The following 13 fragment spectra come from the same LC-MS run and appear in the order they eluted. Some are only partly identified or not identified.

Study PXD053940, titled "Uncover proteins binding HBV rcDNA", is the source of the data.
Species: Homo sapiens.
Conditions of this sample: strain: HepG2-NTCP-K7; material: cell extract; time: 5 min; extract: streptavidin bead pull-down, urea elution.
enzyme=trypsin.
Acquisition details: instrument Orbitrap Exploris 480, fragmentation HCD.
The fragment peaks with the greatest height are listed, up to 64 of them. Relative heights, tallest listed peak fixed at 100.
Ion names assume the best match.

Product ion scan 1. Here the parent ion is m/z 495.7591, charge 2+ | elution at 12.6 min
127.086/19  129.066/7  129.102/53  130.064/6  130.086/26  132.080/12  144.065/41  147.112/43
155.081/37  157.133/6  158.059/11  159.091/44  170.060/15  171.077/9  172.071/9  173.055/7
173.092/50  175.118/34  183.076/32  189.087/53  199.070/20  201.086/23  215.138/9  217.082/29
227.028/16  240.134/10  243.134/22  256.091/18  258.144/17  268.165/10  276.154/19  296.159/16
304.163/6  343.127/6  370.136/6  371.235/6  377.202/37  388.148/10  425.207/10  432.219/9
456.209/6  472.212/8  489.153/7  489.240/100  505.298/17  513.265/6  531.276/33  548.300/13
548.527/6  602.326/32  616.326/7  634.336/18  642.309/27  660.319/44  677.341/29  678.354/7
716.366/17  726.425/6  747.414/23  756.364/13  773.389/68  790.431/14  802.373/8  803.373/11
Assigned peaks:
147.112	y1
276.154	y2
377.202	y3
548.300	y4
677.341	y5
790.431	y6
201.086	b2
129.102	y1-H2O
130.086	y1-NH3
258.144	y2-H2O
531.276	y4-NH3
660.319	y5-NH3
773.389	y6-NH3
183.076	b2-H2O
296.159	b3-H2O
425.207	b4-H2O
173.092	a2
Candidates:
1. EALEK(carb)TEK (confidence 90%)
Calculated monoisotopic mass: 989.5029 Da
Bonds covered: 6 of 7
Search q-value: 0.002
Protein match: Alpha-actinin-4 (ACTN4, O43707)
Organism: Homo sapiens

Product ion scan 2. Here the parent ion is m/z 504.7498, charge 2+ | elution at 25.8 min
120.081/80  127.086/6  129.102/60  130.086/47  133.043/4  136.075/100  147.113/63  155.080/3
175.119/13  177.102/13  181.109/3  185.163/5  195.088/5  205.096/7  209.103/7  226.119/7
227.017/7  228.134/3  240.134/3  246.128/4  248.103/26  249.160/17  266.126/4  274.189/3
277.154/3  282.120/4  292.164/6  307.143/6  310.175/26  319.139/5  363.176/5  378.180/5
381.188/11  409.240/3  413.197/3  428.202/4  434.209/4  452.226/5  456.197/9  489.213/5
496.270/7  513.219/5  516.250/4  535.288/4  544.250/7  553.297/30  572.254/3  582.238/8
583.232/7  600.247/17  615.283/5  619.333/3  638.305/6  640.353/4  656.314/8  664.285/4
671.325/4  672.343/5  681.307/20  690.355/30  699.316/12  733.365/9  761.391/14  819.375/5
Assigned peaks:
147.113	y1
310.175	y2
409.240	y3
496.270	y4
553.297	y5
277.154	y5++
690.355	y6
761.391	y7
248.103	b2
319.139	b3
456.197	b4
513.219	b5
600.247	b6
699.316	b7
129.102	y1-H2O
130.086	y1-NH3
292.164	y2-H2O
535.288	y5-H2O
672.343	y6-H2O
582.238	b6-H2O
681.307	b7-H2O
428.202	a4
572.254	a6
671.325	a7
181.109	internal AH-CO
195.088	internal HG
209.103	internal AH
266.126	internal AHG
282.120	internal HGS
381.188	internal HGSV
120.081	imm. F
136.075	imm. Y
Candidates:
1. (carb)-GFAHGSVYK (confidence 90%)
Calculated monoisotopic mass: 1007.4825 Da
Bonds covered: 7 of 8
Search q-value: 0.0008
Protein match: DNA-directed RNA polymerase I subunit RPA2 (POLR1B, Q9H9Y6)
Organism: Homo sapiens

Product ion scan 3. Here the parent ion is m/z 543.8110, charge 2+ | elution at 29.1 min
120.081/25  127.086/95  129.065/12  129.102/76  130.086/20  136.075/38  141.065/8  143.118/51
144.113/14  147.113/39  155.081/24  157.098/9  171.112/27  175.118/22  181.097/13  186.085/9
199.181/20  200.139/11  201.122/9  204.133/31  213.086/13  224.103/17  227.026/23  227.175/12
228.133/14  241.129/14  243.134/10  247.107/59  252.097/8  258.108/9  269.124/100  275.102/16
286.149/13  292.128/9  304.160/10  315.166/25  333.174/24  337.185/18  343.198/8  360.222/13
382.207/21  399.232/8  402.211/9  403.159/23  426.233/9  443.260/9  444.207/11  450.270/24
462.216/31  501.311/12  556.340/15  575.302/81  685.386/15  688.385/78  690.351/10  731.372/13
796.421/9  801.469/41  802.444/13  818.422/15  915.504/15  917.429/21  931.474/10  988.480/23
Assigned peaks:
147.113	y1
204.133	y2
333.174	y3
462.216	y4
575.302	y5
688.385	y6
801.469	y7
915.504	y8
286.149	b2
399.232	b3
129.102	y1-H2O
130.086	y1-NH3
315.166	y3-H2O
444.207	y4-H2O
269.124	b2-NH3
382.207	b3-NH3
144.113	a1
Candidates:
1. K(carb)NIILEEGK (confidence 65%)
2. (carb)-KNIILEEGK (confidence 25%)
The doubt is over which residue is modified.
Protein match: Cofilin-1 (CFL1, P23528)
Organism: Homo sapiens

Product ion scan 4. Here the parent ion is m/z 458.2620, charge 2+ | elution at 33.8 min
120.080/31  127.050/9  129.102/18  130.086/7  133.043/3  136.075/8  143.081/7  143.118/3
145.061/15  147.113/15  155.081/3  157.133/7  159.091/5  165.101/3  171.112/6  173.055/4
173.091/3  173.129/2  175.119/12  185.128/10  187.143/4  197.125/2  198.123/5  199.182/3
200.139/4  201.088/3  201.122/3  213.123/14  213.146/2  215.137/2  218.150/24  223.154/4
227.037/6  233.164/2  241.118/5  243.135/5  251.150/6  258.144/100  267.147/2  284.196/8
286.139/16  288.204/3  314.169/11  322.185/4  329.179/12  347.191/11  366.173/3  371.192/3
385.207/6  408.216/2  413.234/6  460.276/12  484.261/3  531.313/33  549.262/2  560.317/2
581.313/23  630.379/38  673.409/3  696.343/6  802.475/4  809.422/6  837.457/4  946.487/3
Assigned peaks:
147.113	y1
218.150	y2
347.191	y3
460.276	y4
531.313	y5
630.379	y6
173.055	b1
286.139	b2
385.207	b3
129.102	y1-H2O
130.086	y1-NH3
200.139	y2-H2O
201.122	y2-NH3
329.179	y3-H2O
145.061	a1
258.144	a2
143.118	internal VA-CO
157.133	internal AI-CO
171.112	internal VA
173.091	internal EA-CO
185.128	internal AI
201.088	internal EA
215.137	internal IE-CO
243.135	internal IE
284.196	internal LVA
314.169	internal AIE
Candidates:
1. (cam)-DLVAIEAK (confidence 85%)
2. something unlisted (confidence 15%)
Calculated monoisotopic mass: 914.5073 Da
Bonds covered: 7 of 7
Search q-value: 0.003
Protein match: Spectrin beta chain, non-erythrocytic 1 (SPTBN1, Q01082)
Organism: Homo sapiens

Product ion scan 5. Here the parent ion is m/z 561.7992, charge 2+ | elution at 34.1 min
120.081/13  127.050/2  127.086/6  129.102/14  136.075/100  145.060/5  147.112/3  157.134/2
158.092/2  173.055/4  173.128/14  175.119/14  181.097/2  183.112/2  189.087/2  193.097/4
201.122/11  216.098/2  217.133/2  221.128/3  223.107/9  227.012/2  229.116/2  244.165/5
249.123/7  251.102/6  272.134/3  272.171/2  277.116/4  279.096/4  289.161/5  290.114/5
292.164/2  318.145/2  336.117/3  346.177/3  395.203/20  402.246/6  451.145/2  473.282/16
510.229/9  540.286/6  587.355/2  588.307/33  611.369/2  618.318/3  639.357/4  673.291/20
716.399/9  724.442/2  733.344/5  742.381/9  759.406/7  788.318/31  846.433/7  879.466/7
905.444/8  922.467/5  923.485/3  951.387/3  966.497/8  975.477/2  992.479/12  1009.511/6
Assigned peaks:
175.119	y1
289.161	y2
402.246	y3
473.282	y4
588.307	y5
759.406	y6
922.467	y7
1009.511	y8
201.122	b2
158.092	y1-NH3
272.134	y2-NH3
742.381	y6-NH3
905.444	y7-NH3
992.479	y8-NH3
183.112	b2-H2O
346.177	b3-H2O
173.128	a2
223.107	internal SY-CO
251.102	internal SY
136.075	imm. Y
Candidates:
1. ISYK(carb)DAINR (confidence 90%)
Calculated monoisotopic mass: 1121.5829 Da
Bonds covered: 8 of 8
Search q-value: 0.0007
Protein match: Desmoplakin (DSP, P15924)
Organism: Homo sapiens

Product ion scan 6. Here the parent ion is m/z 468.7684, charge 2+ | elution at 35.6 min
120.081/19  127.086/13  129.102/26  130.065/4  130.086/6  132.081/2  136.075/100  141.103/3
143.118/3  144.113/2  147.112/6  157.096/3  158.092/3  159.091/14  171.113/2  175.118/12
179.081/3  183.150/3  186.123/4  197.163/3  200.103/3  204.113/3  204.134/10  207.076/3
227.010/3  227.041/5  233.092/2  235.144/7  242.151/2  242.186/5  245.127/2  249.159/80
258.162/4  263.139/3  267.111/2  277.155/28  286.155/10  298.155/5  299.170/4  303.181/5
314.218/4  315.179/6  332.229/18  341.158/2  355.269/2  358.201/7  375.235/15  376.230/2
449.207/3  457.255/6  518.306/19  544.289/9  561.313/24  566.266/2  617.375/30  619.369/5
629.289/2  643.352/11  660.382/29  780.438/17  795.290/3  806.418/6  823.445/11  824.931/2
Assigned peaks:
147.112	y1
204.134	y2
375.235	y3
561.313	y4
660.382	y5
823.445	y6
277.155	b2
129.102	y1-H2O
130.086	y1-NH3
186.123	y2-H2O
643.352	y5-NH3
806.418	y6-NH3
544.289	b4-H2O
249.159	a2
235.144	internal YV-CO
258.162	internal VW-CO
263.139	internal YV
286.155	internal VW
457.255	internal VWK(carb)
136.075	imm. Y
159.091	imm. W
Candidates:
1. IYVWK(carb)GK (confidence 75%)
2. something unlisted (confidence 25%)

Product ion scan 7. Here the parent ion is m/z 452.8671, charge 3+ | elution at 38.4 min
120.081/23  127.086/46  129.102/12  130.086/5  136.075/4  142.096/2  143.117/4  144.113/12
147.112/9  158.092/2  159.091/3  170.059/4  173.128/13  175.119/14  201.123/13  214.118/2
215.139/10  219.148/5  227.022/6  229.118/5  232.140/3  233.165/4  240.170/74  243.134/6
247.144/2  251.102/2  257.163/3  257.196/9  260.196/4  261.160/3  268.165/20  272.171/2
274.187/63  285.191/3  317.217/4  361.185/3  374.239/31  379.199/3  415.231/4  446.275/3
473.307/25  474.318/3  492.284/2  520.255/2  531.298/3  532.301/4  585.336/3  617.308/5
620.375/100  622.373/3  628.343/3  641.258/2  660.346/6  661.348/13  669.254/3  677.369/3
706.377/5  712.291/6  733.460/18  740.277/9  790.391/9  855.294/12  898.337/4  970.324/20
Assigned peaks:
175.119	y1
274.187	y2
520.255	y4
617.308	y5
229.118	b2
669.254	b6
158.092	y1-NH3
257.163	y2-NH3
201.123	a2
641.258	a6
Candidates:
1. IDDMTAAPMDVR with a sodium ion in place of a proton (+21.982 Da) (unlocalised) (confidence 90%)
Protein match: Replication protein A 32 kDa subunit (RPA2, P15927)
Organism: Homo sapiens

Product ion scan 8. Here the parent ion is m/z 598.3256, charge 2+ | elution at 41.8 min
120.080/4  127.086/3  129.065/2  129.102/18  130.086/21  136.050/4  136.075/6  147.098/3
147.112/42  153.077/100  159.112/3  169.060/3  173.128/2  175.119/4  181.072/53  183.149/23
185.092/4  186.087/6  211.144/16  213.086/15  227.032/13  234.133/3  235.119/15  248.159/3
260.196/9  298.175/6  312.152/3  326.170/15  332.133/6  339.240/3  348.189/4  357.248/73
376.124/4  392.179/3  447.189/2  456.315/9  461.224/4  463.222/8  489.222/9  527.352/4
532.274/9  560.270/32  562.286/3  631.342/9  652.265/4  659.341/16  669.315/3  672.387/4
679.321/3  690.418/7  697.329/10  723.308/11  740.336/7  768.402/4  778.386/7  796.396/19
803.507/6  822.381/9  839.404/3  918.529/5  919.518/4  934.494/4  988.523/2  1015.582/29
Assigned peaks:
147.112	y1
260.196	y2
357.248	y3
456.315	y4
527.352	y5
690.418	y6
803.507	y7
918.529	y8
1015.582	y9
181.072	b1
740.336	b6
839.404	b7
129.102	y1-H2O
130.086	y1-NH3
339.240	y3-H2O
153.077	a1
183.149	internal PI-CO
185.092	internal PD-CO
211.144	internal PI
213.086	internal PD
326.170	internal PDI
348.189	internal IYA
392.179	internal DIY
560.270	internal PDIYA
659.341	internal PDIYAV
136.075	imm. Y
Candidates:
1. (carb)-HPDIYAVPIK (confidence 90%)
Calculated monoisotopic mass: 1194.6397 Da
Bonds covered: 9 of 9
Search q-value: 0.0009
Protein match: Tight junction protein 2 (TJP2, Q9UDY2)
Organism: Homo sapiens

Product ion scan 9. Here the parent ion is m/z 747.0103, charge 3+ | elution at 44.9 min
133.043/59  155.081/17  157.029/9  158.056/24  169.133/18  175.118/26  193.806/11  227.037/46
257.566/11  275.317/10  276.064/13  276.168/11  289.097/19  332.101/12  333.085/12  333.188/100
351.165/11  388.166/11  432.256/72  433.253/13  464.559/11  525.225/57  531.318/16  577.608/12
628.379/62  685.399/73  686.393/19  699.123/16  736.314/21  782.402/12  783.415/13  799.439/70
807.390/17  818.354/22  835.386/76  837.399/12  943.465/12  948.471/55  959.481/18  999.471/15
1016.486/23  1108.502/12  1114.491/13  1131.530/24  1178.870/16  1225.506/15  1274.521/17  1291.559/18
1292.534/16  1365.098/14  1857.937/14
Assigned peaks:
175.118	y1
276.168	y2
333.188	y3
432.256	y4
531.318	y5
628.379	y6
685.399	y7
799.439	y8
959.481	y9
1016.486	y10
1131.530	y11
1291.559	y12
158.056	b1
289.097	b2
388.166	b3
525.225	b4
736.314	b6
835.386	b7
948.471	b8
1108.502	b9
782.402	y8-NH3
999.471	y10-NH3
1114.491	y11-NH3
1274.521	y12-NH3
818.354	b7-NH3
807.390	a7
155.081	internal GP
276.064	internal C(cam)D
332.101	internal GC(cam)N
333.085	internal C(cam)DG
133.043	imm. C(cam)
Candidates:
1. (carb)-NMVHPNVIC(cam)DGC(cam)NGPVVGTR (confidence 90%)
Calculated monoisotopic mass: 2238.0092 Da
Bonds covered: 18 of 19
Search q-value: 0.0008
Protein match: Sequestosome-1 (SQSTM1, Q13501)
Organism: Homo sapiens

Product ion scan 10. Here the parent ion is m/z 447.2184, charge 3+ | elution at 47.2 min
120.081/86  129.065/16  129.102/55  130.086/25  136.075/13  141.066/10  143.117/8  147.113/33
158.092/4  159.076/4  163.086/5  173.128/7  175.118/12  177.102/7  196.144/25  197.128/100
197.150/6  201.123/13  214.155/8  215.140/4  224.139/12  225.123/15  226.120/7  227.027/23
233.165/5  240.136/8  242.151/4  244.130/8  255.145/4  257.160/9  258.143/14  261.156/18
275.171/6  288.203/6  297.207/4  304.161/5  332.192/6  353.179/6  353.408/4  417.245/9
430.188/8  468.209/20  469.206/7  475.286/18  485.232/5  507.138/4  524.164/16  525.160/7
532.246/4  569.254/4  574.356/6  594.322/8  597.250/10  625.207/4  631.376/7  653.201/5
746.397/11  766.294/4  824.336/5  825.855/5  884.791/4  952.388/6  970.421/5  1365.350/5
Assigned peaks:
147.113	y1
275.171	y2
475.286	y4
574.356	y5
485.232	y8++
242.151	b2
524.164	b4
653.201	b5
766.294	b6
952.388	b8
129.102	y1-H2O
130.086	y1-NH3
257.160	y2-H2O
258.143	y2-NH3
224.139	b2-H2O
225.123	b2-NH3
353.179	b3-H2O
507.138	b4-NH3
214.155	a2
Candidates:
1. QLEDELVSLQK + a calcium ion in place of two protons (+37.947 Da) (site open) (confidence 90%)
Protein match: Tropomyosin alpha-1 chain (TPM1, P09493)
Organism: Homo sapiens

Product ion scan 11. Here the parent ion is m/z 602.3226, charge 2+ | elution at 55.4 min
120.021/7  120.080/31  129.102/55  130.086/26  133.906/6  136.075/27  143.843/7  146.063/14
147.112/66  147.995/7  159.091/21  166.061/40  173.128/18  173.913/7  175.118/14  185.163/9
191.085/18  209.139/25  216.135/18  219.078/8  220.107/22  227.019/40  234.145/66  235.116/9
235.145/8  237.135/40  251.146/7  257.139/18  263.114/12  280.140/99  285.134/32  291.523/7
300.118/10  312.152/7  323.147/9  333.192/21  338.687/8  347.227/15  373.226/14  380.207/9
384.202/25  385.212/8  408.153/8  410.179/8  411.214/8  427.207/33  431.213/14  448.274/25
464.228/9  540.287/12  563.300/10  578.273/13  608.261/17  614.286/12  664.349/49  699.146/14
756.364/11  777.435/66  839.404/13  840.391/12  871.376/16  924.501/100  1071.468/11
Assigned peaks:
147.112	y1
234.145	y2
347.227	y3
448.274	y4
563.300	y5
664.349	y6
777.435	y7
924.501	y8
280.140	b2
427.207	b3
540.287	b4
756.364	b6
129.102	y1-H2O
130.086	y1-NH3
216.135	y2-H2O
839.404	b7-H2O
257.139	internal HF-CO
285.134	internal HF
431.213	internal ITDT
120.080	imm. F
Candidates:
1. (carb)-VHFITDTLSK (confidence 90%)
Calculated monoisotopic mass: 1202.6295 Da
Bonds covered: 8 of 9
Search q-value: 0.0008
Protein match: DNA polymerase beta (POLB, P06746)
Organism: Homo sapiens

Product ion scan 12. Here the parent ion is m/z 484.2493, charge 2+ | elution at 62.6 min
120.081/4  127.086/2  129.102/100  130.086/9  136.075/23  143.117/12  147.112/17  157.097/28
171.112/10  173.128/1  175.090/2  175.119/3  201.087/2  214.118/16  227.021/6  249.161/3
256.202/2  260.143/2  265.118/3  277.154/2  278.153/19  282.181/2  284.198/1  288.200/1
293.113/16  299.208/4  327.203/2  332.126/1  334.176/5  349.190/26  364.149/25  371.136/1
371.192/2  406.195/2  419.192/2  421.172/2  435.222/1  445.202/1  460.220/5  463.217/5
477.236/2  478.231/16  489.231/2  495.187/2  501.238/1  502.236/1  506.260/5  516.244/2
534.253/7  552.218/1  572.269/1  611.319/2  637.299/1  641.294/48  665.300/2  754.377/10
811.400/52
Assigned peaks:
147.112	y1
278.153	y2
349.190	y3
478.231	y4
641.294	y5
754.377	y6
811.400	y7
157.097	b1
214.118	b2
327.203	b3
130.086	y1-NH3
260.143	y2-H2O
460.220	y4-H2O
129.102	a1
299.208	a3
143.117	internal GI-CO
171.112	internal GI
201.087	internal EA
249.161	internal IY-CO
265.118	internal YE-CO
277.154	internal IY
293.113	internal YE
332.126	internal EAM
334.176	internal GIY
364.149	internal YEA
406.195	internal IYE
463.217	internal GIYE
477.236	internal IYEA
495.187	internal YEAM
136.075	imm. Y
Candidates:
1. (carb)-LGIYEAMK (confidence 90%)
Calculated monoisotopic mass: 966.4845 Da
Bonds covered: 7 of 7
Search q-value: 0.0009
Protein match: Desmoplakin (DSP, P15924)
Organism: Homo sapiens

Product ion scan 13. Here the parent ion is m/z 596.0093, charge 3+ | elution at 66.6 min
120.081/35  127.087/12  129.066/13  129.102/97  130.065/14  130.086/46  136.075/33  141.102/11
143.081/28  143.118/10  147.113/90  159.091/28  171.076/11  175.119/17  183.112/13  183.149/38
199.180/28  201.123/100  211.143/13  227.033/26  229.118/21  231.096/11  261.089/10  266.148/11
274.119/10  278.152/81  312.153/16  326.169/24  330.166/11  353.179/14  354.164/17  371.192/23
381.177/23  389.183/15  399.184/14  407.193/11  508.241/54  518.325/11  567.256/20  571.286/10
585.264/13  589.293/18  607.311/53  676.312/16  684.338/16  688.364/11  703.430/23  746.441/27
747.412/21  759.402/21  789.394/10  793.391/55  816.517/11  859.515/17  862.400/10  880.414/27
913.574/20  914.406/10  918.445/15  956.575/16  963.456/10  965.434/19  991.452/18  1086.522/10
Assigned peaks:
147.113	y1
518.325	y4
746.441	y6
859.515	y7
956.575	y8
589.293	b6
688.364	b7
759.402	b8
129.102	y1-H2O
130.086	y1-NH3
571.286	b6-H2O
120.081	imm. F
Candidates:
1. SPFTVGVAAPLDLSK(carb)IK (confidence 90%)
Calculated monoisotopic mass: 1785.0036 Da
Bonds covered: 8 of 16
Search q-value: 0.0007
Protein match: Filamin-B (FLNB, O75369)
Organism: Homo sapiens